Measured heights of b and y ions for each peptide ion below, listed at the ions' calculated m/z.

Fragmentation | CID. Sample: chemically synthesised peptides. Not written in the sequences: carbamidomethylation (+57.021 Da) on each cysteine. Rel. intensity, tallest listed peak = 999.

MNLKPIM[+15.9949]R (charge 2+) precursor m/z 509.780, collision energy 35
175.119 50 y1
246.091 350 b2
322.154 30 y2
330.697 60 y5^2
359.175 270 b3
387.239 90 y6^2
422.725 10 b7^2
435.238 60 y3
444.260 220 y7^2
487.270 100 b4
532.291 999 y4
660.386 340 y5
697.407 20 b6
773.470 170 y6
844.442 40 b7
887.513 30 y7

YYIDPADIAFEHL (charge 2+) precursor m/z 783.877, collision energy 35
269.161 20 y2
327.134 420 b2
398.203 20 y3
440.218 110 b3
506.759 140 y9^2
545.272 120 y4
555.245 340 b4
564.272 30 y10^2
616.309 190 y5
620.814 70 y11^2
652.298 30 b5
702.346 70 y12^2
718.330 170 b12^2
723.335 50 b6
729.393 110 y6
838.362 70 b7
844.420 70 y7
915.457 50 y8
951.446 130 b8
1012.510 999 y9
1022.483 100 b9
1127.537 689 y10
1169.551 20 b10
1240.621 519 y11

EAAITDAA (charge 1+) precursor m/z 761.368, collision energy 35
272.124 50 b3
377.167 100 y4
385.208 100 b4
486.256 100 b5
490.251 90 y5
561.288 70 y6
601.283 270 b6
672.320 999 b7

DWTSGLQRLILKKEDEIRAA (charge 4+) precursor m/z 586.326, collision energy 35
302.114 40 b2
559.320 20 y5
618.370 60 y16^3
643.377 10 y11^2
647.381 240 y17^3
681.064 999 y18^3

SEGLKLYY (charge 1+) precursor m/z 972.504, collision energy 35
274.103 10 b3
387.187 110 b4
515.282 100 b5
586.324 90 y4
628.366 480 b6
699.408 20 y5
756.429 110 y6
791.430 999 b7